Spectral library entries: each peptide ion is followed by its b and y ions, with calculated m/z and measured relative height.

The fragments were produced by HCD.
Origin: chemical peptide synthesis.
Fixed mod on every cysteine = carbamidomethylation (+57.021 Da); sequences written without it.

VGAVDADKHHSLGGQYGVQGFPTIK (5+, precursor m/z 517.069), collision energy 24
147.113 3 y1
157.097 6 b2
228.134 7 b3
229.652 3 y4++
260.197 2 y2
303.186 2 y5++
327.203 2 b4
361.245 4 y3
395.727 10 y7++
442.230 1 b5
445.261 3 y8++
458.297 29 y4
491.580 42 b15+++
545.934 5 b16+++
559.273 3 b11++
564.941 23 b17+++
605.366 7 y5
615.815 1 b12++
644.326 1 b13++
659.657 3 b20+++
662.387 56 y6
672.836 7 b14++
736.866 100 b15++
790.446 43 y7
818.397 5 b16++
846.908 45 b17++
889.514 4 y8
896.442 3 b18++
946.536 1 y9

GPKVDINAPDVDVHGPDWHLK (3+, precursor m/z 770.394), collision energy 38
147.113 47 y1
155.081 91 b2
260.197 56 y2
283.176 74 b3
382.245 80 b4
397.256 42 y3
495.251 21 y8++
497.272 30 b5
583.335 60 y4
610.356 26 b6
724.399 17 b7
757.873 23 y13++
795.436 69 b8
852.436 100 y7
989.495 47 y8
1007.516 5 b10
1088.564 23 y9
1203.591 15 y10
1221.611 17 b12
1320.679 13 b13
1514.760 17 b15

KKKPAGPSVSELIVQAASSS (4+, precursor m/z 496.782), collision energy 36
106.050 47 y1
129.102 34 b2++
193.082 20 y2
257.197 3 b2
280.114 3 y3
351.151 1 y4
385.292 2 b3
397.748 1 b8++
408.243 1 b12+++
422.188 3 y5
445.938 2 b13+++
447.282 6 b9++
478.961 2 b14+++
490.798 5 b10++
545.326 3 b16+++
550.247 2 y6
555.319 55 b11++
611.861 100 b12++
649.315 3 y7
668.403 69 b13++
717.938 22 b14++
781.967 9 b15++
817.485 4 b16++
853.004 1 b17++
893.557 2 b9
896.520 1 b18++
1222.715 1 b12

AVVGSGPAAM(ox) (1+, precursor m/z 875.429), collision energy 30
166.053 5 y1
171.113 4 b2
237.090 30 y2
270.181 4 b3
308.127 5 y3
327.203 4 b4
405.180 100 y4
414.235 4 b5
462.202 63 y5
471.256 5 b6
549.234 15 y6
606.255 33 y7
639.346 13 b8
705.324 20 y8
710.383 13 b9

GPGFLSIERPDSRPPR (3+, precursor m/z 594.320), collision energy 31
155.081 6 b2
175.119 2 y1
212.103 8 b3
306.682 100 y5++
359.171 3 b4
369.224 4 y3
412.722 2 y7++
472.255 2 b5
490.773 5 y8++
555.294 2 y9++
611.836 2 y10++
612.358 3 y5
655.352 11 y11++
711.894 11 y12++
785.428 2 y13++
813.939 9 y14++
1169.595 11 b11

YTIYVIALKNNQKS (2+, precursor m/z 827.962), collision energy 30
234.145 24 y2
265.118 45 b2
378.202 43 b3
476.246 5 y4
508.298 14 y9++
541.266 38 b4
557.833 11 y10++
590.289 30 y5
639.364 26 y11++
640.334 24 b5
695.906 31 y12++
718.384 39 y6
746.430 8 y13++
824.455 10 b7
831.468 45 y7
902.505 89 y8
1015.589 100 y9
1114.658 57 y10
1277.721 46 y11
1390.805 9 y12
1421.779 6 b12

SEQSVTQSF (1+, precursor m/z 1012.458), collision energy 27
217.082 45 b2
345.140 100 b3
381.177 34 y3
432.173 66 b4
482.225 46 y4
531.241 73 b5
632.289 52 b6
760.347 39 b7
847.379 54 b8

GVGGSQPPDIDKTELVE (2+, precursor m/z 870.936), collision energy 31
148.060 9 y1
157.097 6 b2
214.119 3 b3
247.129 15 y2
271.140 8 b4
358.172 9 b5
486.231 17 b6
489.255 2 y4
531.272 2 y9++
579.798 2 y10++
583.283 6 b7
628.324 46 y11++
691.333 6 b14++
718.398 7 y6
797.410 5 b16++
833.425 5 y7
908.447 3 b10
946.509 3 y8
1061.536 4 y9
1158.589 13 y10
1255.642 100 y11
1381.659 5 b14
1494.743 5 b15

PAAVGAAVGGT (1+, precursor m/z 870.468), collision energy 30
169.097 9 b2
240.134 41 b3
333.177 6 y4
339.203 38 b4
396.224 21 b5
404.214 4 y5
467.261 53 b6
532.273 6 y7
538.298 100 b7
631.341 5 y8
637.367 39 b8
694.388 9 b9
702.378 2 y9
751.410 5 b10

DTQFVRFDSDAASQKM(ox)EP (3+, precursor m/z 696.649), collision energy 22
116.071 61 y1
217.082 6 b2
245.113 3 y2
324.655 1 y5++
345.140 6 b3
368.171 9 y6++
392.149 2 y3
403.689 8 y7++
439.208 4 y8++
492.209 6 b4
505.241 3 b8++
520.244 8 y4
540.237 1 y10++
548.757 2 b9++
591.277 4 b5
597.751 2 y11++
606.270 17 b10++
641.789 28 b11++
648.302 8 y5
677.307 18 b12++
720.823 5 b13++
735.334 25 y6
747.378 3 b6
749.336 5 y13++
784.852 1 b14++
798.870 9 y14++
806.371 13 y7
848.900 6 b15++
872.404 16 y15++
877.408 3 y8
894.447 1 b7
922.418 17 b16++
936.433 9 y16++
986.957 100 y17++
992.435 2 y9
1009.474 3 b8
1079.467 1 y10
1096.506 2 b9
1211.533 5 b10
1282.570 4 b11
1353.607 4 b12

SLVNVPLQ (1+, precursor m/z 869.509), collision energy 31
147.076 37 y1
201.123 23 b2
260.160 15 y2
300.192 17 b3
357.213 100 y3
414.235 36 b4
456.282 10 y4
513.303 24 b5
610.356 3 b6

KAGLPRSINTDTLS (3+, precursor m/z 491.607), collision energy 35
106.050 70 y1
200.139 6 b2
219.134 12 y2
257.161 2 b3
370.245 12 b4
412.261 6 b8++
469.283 21 b9++
519.806 18 b10++
577.320 100 b11++
627.844 58 b12++
684.386 5 b13++
823.515 2 b8
937.558 3 b9
1153.632 6 b11
1254.680 2 b12